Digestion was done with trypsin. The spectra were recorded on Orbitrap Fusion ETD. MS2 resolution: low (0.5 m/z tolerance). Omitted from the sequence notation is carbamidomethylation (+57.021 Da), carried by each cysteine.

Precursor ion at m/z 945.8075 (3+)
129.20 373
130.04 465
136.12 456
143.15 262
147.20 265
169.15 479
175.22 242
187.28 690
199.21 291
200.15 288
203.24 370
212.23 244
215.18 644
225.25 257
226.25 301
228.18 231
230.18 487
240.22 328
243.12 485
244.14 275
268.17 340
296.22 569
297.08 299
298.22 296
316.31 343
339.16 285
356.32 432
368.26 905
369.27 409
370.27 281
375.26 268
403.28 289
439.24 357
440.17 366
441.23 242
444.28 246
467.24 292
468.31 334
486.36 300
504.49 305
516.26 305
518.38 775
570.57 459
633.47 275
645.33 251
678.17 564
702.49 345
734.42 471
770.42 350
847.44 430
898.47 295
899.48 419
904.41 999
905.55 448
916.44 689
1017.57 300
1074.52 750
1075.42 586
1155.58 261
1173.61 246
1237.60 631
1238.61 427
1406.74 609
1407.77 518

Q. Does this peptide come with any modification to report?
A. None to report.

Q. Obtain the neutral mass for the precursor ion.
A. 2834.401 Da, which is the difference m/z − 1.00728 multiplied by 3.

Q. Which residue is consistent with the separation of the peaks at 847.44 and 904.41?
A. A gap of 56.97 fits glycine (G), residue mass 57.02.

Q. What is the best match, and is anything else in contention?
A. TITQDQTQPAAQAMLYGIGLTEEDLK
Confidence in the match: 99%
Other possibilities: n/a

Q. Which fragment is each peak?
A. imm(Y) at 136.12 | y1 at 147.20 | b2 at 215.18 | b3 at 316.31 | y3 at 375.26 | b4 at 444.28 | y5 or b12-H2O^2 at 633.47 | b13^2 at 678.17 | y6 at 734.42 | y7 at 847.44 | b8-H2O at 898.47 | y8 at 904.41 | y8 M+1 at 905.55 | b8 at 916.44 | y9 at 1017.57 | y10 at 1074.52 | y10 M+1 at 1075.42 | b11 at 1155.58 | y11 at 1237.60 | y11 M+1 at 1238.61

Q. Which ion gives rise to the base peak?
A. m/z 904.41 represents y8, namely the last 8 residues (GLTEEDLK), charge 1+.